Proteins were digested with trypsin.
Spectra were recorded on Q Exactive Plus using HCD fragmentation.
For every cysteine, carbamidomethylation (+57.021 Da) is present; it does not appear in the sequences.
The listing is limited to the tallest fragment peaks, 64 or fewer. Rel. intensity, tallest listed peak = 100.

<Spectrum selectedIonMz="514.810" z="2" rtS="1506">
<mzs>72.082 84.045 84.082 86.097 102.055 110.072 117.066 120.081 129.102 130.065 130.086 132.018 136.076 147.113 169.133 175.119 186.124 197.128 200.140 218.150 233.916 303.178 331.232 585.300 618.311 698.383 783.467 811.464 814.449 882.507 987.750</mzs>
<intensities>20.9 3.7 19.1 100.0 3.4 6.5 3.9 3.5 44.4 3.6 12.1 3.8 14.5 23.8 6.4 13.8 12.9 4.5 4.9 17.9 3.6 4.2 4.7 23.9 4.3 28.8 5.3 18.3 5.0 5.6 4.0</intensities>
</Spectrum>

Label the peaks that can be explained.
L/I immonium (86.10) | y1-H2O (129.10) | b6 (698.38) | b5 (585.30) | y1 (147.11) | K-NH3 immonium (84.08) | b7 (811.46) | y2 (218.15) | y1-NH3 (130.09) | b8 (882.51) | y7-H2O (783.47) | y2-H2O (200.14) | y3 (331.23) | E-H2O immonium (84.05) | E immonium (102.06)

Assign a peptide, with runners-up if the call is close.
ARLDEIIAK
Reliability: secure, 99%
Runners-up: none in contention

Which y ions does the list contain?
y1, y2 and y3.

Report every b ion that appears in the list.
b5, b6, b7 and b8.

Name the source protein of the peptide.
Type I restriction-modification system restriction subunit (CCNA_00659, A0A0H3C5A5), residues 918 to 926.

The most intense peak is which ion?
The ion L/I immonium accounts for m/z 86.097: the immonium ion of leucine or isoleucine.